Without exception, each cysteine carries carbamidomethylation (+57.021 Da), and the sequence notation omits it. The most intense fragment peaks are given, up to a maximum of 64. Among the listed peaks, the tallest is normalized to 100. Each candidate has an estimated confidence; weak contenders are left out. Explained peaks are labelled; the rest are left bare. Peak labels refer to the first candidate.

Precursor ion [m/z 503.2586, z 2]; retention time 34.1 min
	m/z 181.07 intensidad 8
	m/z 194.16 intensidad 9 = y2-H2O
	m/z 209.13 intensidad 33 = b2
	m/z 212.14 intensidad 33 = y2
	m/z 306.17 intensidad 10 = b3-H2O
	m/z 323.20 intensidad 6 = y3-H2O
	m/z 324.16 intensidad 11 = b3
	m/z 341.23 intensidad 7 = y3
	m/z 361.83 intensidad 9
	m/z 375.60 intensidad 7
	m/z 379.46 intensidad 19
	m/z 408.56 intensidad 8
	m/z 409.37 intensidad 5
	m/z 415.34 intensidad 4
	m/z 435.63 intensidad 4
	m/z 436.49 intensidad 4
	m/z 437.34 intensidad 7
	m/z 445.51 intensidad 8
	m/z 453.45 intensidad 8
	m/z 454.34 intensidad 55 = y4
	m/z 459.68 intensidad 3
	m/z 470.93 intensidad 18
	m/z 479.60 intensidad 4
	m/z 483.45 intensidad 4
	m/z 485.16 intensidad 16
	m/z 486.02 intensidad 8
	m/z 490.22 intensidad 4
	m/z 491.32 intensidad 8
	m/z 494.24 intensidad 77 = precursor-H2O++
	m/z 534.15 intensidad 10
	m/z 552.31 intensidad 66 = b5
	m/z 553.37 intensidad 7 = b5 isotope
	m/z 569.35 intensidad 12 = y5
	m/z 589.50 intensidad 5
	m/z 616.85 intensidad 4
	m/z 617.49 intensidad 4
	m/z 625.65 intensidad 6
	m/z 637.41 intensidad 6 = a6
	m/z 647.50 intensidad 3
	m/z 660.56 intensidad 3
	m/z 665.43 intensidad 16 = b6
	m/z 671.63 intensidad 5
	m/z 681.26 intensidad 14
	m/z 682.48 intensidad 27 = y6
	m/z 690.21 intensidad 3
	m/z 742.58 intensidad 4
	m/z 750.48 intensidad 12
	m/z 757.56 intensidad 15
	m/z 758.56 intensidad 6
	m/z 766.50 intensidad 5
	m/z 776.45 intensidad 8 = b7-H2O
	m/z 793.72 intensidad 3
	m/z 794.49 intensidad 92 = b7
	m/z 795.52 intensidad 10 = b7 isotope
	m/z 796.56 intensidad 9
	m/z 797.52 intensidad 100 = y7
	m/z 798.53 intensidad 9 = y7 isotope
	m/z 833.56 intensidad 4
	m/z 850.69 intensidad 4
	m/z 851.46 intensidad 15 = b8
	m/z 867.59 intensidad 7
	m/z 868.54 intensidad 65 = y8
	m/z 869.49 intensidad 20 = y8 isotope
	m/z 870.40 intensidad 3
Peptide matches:
1. HADIDLEGK(+8) (prob. 99%)
Molecular formula: C36[13C]6H68N10[15N]2O16
Monoisotopic mass: 1004.5018 Da
Error: +0.8 ppm
Intensity explained: 71%
Cleavages seen: 8 of 8
Organism: Staphylococcus aureus

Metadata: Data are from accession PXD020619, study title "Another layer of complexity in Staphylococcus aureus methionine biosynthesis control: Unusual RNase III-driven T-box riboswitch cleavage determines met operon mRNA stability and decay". Organism(s): Staphylococcus aureus subsp. aureus str. Newman. Proteins were digested with trypsin. Fragmentation | CID. Low-resolution MS/MS; allow 0.5 m/z on fragment masses.